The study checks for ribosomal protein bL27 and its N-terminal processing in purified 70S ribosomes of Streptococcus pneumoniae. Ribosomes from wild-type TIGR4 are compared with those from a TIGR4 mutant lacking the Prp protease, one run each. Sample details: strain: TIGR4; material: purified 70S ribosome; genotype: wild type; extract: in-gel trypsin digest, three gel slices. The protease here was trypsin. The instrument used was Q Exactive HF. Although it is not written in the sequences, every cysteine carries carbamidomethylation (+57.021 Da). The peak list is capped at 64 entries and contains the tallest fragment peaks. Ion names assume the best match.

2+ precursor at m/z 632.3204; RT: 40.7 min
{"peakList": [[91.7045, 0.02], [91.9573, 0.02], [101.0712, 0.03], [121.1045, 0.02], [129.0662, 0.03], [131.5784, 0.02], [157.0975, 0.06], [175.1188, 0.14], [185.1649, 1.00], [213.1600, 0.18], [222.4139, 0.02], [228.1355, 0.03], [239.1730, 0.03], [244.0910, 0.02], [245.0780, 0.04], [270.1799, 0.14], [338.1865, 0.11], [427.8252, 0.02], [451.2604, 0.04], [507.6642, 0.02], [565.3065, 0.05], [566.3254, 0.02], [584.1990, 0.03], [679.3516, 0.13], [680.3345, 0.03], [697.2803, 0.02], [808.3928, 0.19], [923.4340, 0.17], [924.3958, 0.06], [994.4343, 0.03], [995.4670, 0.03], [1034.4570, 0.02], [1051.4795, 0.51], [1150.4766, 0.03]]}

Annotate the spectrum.
175.1188 y1
338.1865 y2
451.2604 y3
565.3065 y4
679.3516 y5
808.3928 y6
923.4340 y7
1051.4795 y9
213.1600 b2
270.1799 b3
1034.4570 y9-NH3
185.1649 a2
101.0712 internal GA-CO
129.0662 internal GA
157.0975 internal VG
228.1355 internal NI
244.0910 internal EN
245.0780 internal DE

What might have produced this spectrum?
* LVGADENNIYR [0.99]

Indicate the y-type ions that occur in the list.
y1, y2, y3, y4, y5, y6, y7 and y9.